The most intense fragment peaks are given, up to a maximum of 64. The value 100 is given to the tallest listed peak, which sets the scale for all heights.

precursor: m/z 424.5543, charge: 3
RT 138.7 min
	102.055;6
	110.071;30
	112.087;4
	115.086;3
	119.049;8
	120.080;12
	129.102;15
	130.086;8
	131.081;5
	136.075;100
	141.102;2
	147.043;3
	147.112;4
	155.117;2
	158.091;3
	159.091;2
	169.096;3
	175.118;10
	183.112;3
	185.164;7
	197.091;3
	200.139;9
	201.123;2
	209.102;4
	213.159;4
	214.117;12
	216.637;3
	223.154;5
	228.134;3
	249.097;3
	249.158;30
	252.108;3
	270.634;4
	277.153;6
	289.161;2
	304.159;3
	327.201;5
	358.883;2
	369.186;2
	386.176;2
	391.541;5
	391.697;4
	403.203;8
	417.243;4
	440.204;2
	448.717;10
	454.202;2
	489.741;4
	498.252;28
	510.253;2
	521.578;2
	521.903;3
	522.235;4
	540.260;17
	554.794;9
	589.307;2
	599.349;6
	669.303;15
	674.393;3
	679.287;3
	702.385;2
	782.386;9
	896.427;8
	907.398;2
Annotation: [(102.055, "imm. E"), (110.071, "imm. H"), (112.087, "imm. R-NH3"), (136.075, "imm. Y"), (158.091, "y1-NH3"), (175.118, "y1"), (185.164, "int(LV-CO)"), (200.139, "int(NI-CO)"), (213.159, "int(LV)"), (214.117, "int(VN)"), (228.134, "int(NI)"), (249.158, "a2"), (252.108, "int(HN)"), (270.634, "y4^2"), (277.153, "b2"), (289.161, "y2"), (327.201, "int(LVN)"), (386.176, "y3-NH3"), (391.697, "y6^2"), (403.203, "y3"), (440.204, "y7-NH3^2"), (448.717, "y7^2"), (489.741, "y8-NH3^2"), (498.252, "y8^2"), (540.260, "y4"), (554.794, "y9^2"), (669.303, "y5"), (782.386, "y6"), (896.427, "y7")]
Sequences that fit:
- YLVNIEHNNR | 0.99
Modifications: none | Elemental formula: C55H86N18O17 | Monoisotopic mass: 1270.6418 Da | Mass error: -0.6 ppm | Matched intensity: 72% | Cleavages seen: 9 of 9 | Protein match: BMA-FLN-2, isoform a (bma-fln-2, A0A0H5S7S3) | Residues: 2463-2472 | Protein's organism: Brugia malayi

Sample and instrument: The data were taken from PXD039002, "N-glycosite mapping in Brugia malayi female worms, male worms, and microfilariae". The sample was taken from Brugia malayi. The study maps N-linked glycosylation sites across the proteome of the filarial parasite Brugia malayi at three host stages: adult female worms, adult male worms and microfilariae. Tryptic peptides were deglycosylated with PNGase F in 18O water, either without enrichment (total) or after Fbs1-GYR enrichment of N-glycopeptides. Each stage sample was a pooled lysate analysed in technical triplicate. Experimental condition: material: whole worms; time: adult male; treatment: PNGase F deglycosylation in 18O water; extract: total tryptic peptides (no enrichment). Cleaved with trypsin. Recorded on Q Exactive.